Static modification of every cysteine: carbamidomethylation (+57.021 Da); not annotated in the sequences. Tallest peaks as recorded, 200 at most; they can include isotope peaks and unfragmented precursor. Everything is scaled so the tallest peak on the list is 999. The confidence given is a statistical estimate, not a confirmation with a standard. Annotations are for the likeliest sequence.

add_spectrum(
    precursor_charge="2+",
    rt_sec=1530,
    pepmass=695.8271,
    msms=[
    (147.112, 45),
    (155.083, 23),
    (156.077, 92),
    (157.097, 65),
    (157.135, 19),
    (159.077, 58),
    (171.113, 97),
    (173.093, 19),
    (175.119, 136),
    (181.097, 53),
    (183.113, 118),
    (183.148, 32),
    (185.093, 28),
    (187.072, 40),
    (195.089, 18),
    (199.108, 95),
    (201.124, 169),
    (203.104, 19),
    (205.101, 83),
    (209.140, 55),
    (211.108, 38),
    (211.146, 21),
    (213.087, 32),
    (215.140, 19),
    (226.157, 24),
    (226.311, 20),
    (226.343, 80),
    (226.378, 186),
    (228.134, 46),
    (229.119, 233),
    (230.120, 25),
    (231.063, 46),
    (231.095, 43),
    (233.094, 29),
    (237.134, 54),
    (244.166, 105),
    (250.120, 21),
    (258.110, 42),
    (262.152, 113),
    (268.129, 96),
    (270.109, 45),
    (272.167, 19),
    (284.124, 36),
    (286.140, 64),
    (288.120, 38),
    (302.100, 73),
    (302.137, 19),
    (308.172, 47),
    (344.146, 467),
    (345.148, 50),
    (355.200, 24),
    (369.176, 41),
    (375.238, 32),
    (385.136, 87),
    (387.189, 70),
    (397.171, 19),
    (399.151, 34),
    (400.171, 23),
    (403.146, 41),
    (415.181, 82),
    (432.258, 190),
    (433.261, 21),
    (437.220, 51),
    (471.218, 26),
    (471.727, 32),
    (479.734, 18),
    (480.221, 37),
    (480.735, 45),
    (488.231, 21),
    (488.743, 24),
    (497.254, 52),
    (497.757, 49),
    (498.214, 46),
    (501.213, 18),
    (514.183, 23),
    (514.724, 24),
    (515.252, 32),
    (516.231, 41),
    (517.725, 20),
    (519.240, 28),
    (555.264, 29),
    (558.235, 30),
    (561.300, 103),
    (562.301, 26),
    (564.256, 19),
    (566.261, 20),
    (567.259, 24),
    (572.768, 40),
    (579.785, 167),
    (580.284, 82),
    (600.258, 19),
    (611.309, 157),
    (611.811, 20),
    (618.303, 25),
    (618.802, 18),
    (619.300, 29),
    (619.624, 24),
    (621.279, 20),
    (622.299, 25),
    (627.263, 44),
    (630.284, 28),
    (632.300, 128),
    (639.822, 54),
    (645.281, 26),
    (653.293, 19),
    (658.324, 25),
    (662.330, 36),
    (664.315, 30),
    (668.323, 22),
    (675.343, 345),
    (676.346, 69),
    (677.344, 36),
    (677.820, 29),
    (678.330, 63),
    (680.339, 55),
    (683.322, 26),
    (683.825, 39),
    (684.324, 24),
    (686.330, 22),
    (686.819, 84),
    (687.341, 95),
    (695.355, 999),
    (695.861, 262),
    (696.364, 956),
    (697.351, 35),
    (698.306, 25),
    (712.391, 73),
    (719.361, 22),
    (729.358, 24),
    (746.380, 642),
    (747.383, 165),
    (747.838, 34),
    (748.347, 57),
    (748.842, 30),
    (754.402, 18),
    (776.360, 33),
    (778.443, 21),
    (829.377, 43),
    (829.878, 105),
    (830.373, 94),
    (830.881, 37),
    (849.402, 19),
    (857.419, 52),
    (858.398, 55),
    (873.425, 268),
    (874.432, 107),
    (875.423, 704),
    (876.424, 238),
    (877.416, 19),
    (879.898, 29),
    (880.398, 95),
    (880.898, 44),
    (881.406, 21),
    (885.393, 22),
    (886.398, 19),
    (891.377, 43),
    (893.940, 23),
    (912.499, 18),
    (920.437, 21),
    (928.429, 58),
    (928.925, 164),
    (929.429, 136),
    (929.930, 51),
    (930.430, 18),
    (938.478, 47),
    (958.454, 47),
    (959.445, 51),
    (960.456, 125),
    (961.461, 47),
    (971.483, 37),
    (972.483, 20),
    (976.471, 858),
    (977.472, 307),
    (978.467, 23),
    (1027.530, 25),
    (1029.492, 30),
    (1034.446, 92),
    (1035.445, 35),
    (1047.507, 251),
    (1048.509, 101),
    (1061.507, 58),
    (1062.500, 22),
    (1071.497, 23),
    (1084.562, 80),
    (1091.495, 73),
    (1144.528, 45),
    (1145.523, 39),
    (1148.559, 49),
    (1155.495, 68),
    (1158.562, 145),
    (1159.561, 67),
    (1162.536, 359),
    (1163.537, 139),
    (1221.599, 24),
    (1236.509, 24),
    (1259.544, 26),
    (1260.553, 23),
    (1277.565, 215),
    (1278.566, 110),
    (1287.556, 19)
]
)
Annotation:
175.119 y1 +R
262.152 y2 +S
375.238 y3 +L
432.258 y4 +G
561.300 y5 +E
675.343 y6 +N
746.380 y7 +A
875.423 y8 +E
976.471 y9 +T
488.743 y9²⁺
1047.507 y10 +A
1162.536 y11 +D
1277.565 y12 +D
229.119 b2 +LD
344.146 b3 +D
415.181 b4 +A
516.231 b5 +T
729.358 y7-NH3
857.419 y8-H2O
858.398 y8-NH3
958.454 y9-H2O
959.445 y9-NH3
479.734 y9-H2O²⁺
480.221 y9-NH3²⁺
1029.492 y10-H2O
515.252 y10-H2O²⁺
1144.528 y11-H2O
572.768 y11-H2O²⁺
1259.544 y12-H2O
630.284 y12-H2O²⁺
211.108 b2-H2O
397.171 b4-H2O
627.263 b6-H2O
698.306 b7-H2O
201.124 a2
387.189 a4
686.819 p-H2O²⁺
155.083 internal AT-H2O
159.077 internal DA-CO
171.113 internal GL
173.093 internal AT
187.072 internal DA
231.063 internal DD
270.109 internal DAT-H2O
284.124 internal ATE-H2O
288.120 internal DAT
302.100 internal DDA
302.137 internal ATE
403.146 internal DDAT
230.120 b2 iso1
345.148 b3 iso1
433.261 y4 iso1
562.301 y5 iso1
676.346 y6 iso1
677.344 y6 iso2
747.383 y7 iso1
876.424 y8 iso1
977.472 y9 iso1
978.467 y9 iso2
1048.509 y10 iso1
1145.523 y11-H2O iso1
1163.537 y11 iso1
1260.553 y12-H2O iso1
1278.566 y12 iso1
Possible sequences:
1) LDDATEANEGLSR [99%]
Elemental formula: C55H91N17O25; Monoisotopic mass: 1389.6372 Da; Explained intensity: 46%; Backbone bonds with an ion: 12 of 12; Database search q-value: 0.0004; Source protein: Myosin-10 (MYH10, P35580); Protein positions: 1907-1919; Organism: Homo sapiens; Specificity: one end was not made by the enzyme

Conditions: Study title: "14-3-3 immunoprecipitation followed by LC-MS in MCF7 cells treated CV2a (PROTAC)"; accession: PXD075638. Sample origin: Homo sapiens. The sample was digested using trypsin. Instrument used: Orbitrap Exploris 480. Fragmentation used: HCD.